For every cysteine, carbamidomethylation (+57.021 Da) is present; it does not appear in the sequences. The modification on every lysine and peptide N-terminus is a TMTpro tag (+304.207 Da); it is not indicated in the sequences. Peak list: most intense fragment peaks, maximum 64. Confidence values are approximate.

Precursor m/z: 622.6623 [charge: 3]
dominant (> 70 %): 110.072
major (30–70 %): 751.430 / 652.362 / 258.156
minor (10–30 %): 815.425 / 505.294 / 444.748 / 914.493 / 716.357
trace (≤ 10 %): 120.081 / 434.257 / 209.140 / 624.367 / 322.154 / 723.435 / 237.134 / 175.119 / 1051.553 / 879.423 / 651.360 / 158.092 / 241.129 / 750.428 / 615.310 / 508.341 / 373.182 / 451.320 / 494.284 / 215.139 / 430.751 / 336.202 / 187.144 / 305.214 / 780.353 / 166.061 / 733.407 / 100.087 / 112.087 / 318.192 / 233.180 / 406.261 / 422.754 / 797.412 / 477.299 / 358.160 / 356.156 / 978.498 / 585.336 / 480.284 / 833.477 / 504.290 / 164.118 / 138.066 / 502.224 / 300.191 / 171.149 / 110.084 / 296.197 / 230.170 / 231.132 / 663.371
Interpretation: EAFVHVVTLEDM[+15.9949]R
Probability: 0.99
PTMs: oxidation on M12
Error: -1.4 ppm
Explained intensity: 91%
From protein: RNA-binding protein 12 (RBM12, Q9NTZ6)
Position in protein: 613-625
Precursor neutral mass: 1864.965 Da
Order taken from the database: T8-D11
Explained peaks:
110.072,imm(H)
112.087,imm(R-NH3)
120.081,imm(F)
158.092,y1-NH3
175.119,y1
187.144,internal TL-CO
209.140,internal VH-CO
215.139,internal TL
237.134,internal VH
258.156,y2-CH4SO
300.191,internal VVT
305.214,intact tag
322.154,y2
336.202,internal VHV
358.160,internal LED
373.182,y3-CH4SO
406.261,a1
434.257,b1
444.748,b5²⁺
477.299,a2
494.284,b6²⁺
502.224,y4-CH4SO
505.294,b2
585.336,b8-H2O²⁺
615.310,y5-CH4SO
624.367,a3
652.362,b3
716.357,y6-CH4SO
723.435,a4
751.430,b4
780.353,y6
815.425,y7-CH4SO
879.423,y7
914.493,y8-CH4SO
978.498,y8
1051.553,y9-CH4SO

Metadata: Source organism: Homo sapiens. Experimental condition: strain: HEK293; material: cells; fraction: 8. Digested with trypsin. MS/MS on Q Exactive, fragmentation by HCD.